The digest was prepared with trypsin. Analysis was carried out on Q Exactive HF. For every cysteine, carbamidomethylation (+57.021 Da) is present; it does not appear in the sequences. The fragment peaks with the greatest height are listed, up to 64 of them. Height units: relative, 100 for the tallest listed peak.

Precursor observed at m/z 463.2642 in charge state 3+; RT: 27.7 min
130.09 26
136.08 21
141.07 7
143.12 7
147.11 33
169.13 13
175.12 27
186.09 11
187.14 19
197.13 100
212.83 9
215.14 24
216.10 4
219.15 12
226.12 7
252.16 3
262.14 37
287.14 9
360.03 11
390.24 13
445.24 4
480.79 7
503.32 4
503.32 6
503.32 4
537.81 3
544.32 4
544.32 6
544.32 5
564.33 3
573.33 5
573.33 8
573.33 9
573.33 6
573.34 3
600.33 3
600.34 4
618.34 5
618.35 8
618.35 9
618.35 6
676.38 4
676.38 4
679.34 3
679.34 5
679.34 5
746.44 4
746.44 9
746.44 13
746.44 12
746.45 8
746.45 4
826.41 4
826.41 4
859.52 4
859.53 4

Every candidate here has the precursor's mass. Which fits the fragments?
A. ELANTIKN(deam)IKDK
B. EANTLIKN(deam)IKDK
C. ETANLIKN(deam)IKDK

ELANTIKN(deam)IKDK, labeled A. b and y ion matches: 11 for A, 8 for B and 8 for C.

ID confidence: confident
Matched peaks:
* 130.09 = y1-NH3
* 147.11 = y1
* 215.14 = a2
* 252.16 = y4²⁺
* 262.14 = y2
* 287.14 = int(ANT)
* 390.24 = y3
* 480.79 = y8²⁺
* 503.32 = y4
* 537.81 = y9²⁺
* 564.33 = y10-H2O²⁺
* 573.33 = y10²⁺
* 600.33 = y5-H2O
* 618.35 = y5
* 746.44 = y6
* 859.52 = y7